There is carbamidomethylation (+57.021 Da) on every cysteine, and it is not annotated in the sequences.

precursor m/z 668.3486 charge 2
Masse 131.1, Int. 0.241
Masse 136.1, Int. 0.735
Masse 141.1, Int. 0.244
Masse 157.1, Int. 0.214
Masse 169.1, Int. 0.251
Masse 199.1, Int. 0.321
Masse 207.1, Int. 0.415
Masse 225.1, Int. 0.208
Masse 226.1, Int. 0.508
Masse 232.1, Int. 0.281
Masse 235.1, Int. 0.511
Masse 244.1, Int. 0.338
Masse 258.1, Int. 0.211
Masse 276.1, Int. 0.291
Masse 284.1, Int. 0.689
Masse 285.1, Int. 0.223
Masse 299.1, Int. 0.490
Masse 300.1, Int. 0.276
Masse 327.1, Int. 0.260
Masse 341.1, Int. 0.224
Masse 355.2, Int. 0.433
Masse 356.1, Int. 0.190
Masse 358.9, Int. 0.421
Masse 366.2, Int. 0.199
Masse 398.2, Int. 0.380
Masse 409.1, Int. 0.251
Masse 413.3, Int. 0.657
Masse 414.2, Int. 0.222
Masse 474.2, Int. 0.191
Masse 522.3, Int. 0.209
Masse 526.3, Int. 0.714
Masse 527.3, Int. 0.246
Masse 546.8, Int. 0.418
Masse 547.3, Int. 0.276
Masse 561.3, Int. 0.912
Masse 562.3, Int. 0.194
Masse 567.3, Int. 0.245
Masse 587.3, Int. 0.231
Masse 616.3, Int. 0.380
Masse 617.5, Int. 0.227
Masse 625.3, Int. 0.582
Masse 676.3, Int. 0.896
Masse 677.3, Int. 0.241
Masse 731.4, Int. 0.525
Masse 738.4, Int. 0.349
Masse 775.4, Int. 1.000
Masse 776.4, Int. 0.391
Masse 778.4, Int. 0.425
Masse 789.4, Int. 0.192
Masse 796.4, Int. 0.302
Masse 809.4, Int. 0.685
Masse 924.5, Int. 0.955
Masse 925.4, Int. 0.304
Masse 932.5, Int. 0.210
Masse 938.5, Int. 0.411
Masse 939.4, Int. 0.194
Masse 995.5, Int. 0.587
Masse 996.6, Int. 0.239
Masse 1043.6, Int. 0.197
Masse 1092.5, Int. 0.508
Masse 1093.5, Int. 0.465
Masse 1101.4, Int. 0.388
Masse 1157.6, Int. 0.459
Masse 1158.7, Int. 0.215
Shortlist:
  ENPADALVLHEK	99%
Modifications: none
Calculated mass: 1334.6830 Da
Precursor mass error: -0.3 ppm
Intensity explained: 32%
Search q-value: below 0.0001
Protein match: Porphobilinogen deaminase (hemC, Q10VY0)
Protein's organism: Trichodesmium erythraeum
Interpreted peaks: 924.5 (y8) | 526.3 (y4) | 809.4 (y7) | 413.3 (y3) | 995.5 (y9) | 625.3 (y5) | 226.1 (b2-H2O) | 1092.5 (y10) | 546.8 (y10++) | 738.4 (y6) | 244.1 (b2) | 925.4 (y8 13C) | 276.1 (y2) | 996.6 (y9 13C) | 341.1 (b3) | 414.2 (y3 13C) | 258.1 (y2-H2O)

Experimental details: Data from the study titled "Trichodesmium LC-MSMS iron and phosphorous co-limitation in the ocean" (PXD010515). The sample originates from Trichodesmium erythraeum IMS101. Sample details: strain: IMS101. Digest: trypsin. Acquisition was done on Orbitrap Fusion. The fragment scans are low resolution (about ±0.5 m/z).